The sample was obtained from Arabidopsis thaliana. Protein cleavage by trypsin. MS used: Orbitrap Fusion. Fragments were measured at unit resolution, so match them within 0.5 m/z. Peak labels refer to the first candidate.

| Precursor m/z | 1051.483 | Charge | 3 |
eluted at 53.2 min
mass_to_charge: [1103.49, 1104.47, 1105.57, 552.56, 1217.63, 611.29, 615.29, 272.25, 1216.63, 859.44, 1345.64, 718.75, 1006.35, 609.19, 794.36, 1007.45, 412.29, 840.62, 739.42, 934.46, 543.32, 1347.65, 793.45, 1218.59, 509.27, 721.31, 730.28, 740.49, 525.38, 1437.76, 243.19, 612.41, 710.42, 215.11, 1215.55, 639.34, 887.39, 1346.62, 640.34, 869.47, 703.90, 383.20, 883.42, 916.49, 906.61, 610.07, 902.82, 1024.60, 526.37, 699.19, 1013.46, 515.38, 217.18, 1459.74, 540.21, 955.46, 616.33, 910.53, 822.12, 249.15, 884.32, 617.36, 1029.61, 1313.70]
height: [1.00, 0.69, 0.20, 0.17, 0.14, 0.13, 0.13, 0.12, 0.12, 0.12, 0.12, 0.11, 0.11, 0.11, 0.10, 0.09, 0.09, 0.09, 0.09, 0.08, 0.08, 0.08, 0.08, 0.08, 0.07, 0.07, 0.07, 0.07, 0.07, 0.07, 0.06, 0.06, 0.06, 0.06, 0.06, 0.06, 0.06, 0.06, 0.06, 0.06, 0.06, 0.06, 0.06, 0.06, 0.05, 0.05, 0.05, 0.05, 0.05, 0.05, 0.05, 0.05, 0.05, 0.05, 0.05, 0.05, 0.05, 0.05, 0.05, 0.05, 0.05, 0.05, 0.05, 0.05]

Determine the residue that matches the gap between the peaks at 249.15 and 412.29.
A residue mass of 163.06, that of tyrosine (Y), matches the observed gap of 163.14.

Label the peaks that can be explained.
249.15 -> b2, 272.25 -> y2, 383.20 -> y3-17, 412.29 -> b3, 509.27 -> b4-17, 552.56 -> y9^2+, 609.19 -> y10^2+, 611.29 -> a5, 615.29 -> y5, 616.33 -> y5 iso1, 639.34 -> b5, 730.28 -> y6, 794.36 -> y13^2+, 859.44 -> y7, 883.42 -> b7, 1006.35 -> y8, 1013.46 -> b8-17, 1103.49 -> y9, 1104.47 -> y9 iso1, 1216.63 -> y10, 1345.64 -> y11, 1347.65 -> b11-17

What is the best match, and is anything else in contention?
TFYNLEDFYGNAMQIELPFEDQSQPR - secure

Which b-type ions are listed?
b2, b3, b5 and b7.

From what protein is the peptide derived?
Protein Iojap, chloroplastic (IJ, Q9LDY9), residues 212 to 237 (not unique: other genes encoding it, 2).

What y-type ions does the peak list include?
y2, y5, y6, y7, y8, y9, y10, y11 and y13.

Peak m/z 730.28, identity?
Peak m/z 730.28 -> y6: the last 6 residues (DQSQPR), charge 1+.